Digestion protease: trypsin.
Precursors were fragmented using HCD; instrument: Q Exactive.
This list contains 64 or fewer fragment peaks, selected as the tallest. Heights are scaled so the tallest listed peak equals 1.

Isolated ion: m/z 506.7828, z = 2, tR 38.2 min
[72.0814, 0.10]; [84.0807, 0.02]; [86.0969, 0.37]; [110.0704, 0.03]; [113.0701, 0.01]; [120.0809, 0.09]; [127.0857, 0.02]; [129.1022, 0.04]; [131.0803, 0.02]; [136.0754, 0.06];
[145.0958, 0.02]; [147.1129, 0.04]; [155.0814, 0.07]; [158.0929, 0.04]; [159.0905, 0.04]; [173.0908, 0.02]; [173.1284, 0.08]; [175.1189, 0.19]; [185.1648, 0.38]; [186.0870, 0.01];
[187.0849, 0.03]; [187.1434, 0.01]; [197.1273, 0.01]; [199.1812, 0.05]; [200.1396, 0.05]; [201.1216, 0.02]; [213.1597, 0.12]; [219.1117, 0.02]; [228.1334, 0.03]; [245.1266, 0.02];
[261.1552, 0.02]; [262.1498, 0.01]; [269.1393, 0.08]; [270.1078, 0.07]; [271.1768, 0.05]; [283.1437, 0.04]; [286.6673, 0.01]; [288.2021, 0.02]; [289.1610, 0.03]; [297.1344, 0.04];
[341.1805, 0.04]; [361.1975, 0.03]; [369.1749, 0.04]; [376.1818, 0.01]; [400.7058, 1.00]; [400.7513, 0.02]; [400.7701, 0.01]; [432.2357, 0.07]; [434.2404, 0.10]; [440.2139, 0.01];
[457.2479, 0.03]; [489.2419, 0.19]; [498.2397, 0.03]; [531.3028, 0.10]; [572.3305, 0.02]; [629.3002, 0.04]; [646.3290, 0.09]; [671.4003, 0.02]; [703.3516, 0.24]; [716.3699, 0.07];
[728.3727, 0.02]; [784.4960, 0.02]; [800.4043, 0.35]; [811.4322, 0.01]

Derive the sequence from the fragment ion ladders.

Precursor m/z 506.7828, charge 2+, neutral mass 1011.551 Da.

y ladder (C-terminus first), start = water + proton (19.018):
y1 175.1189: +156.1011 = R
y2 361.1975: +186.0786 = W
y3 432.2357: +71.0382 = A
y4 531.3028: +99.0671 = V
y5 646.3290: +115.0262 = D
y6 703.3516: +57.0226 = G
y7 800.4043: +97.0527 = P
From the final y ion to the full peptide (MH+): 212.15 = a gap that could be L/I + V

That gives <gap 212.15>PGDVAWR; these steps do not settle the rest.

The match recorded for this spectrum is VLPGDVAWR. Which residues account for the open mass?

Gap 212.15 -> VL (212.152)
Whole peptide: calculated 1011.550 Da, measured 1011.551.

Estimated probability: 0.99
Marked peaks: 72.0814: immonium V | 86.0969: immonium L/I | 127.0857: internal PG-CO | 155.0814: internal PG | 158.0929: y1-NH3+ | 159.0905: immonium W | 175.1189: y1+ | 185.1648: a2+ | 213.1597: b2+ | 270.1078: internal PGD | 361.1975: y2+ | 369.1749: internal PGDV | 400.7058: y7++ | 432.2357: y3+ | 440.2139: internal PGDVA | 457.2479: y8++ | 531.3028: y4+ | 629.3002: y5-NH3+ | 646.3290: y5+ | 703.3516: y6+ | 800.4043: y7+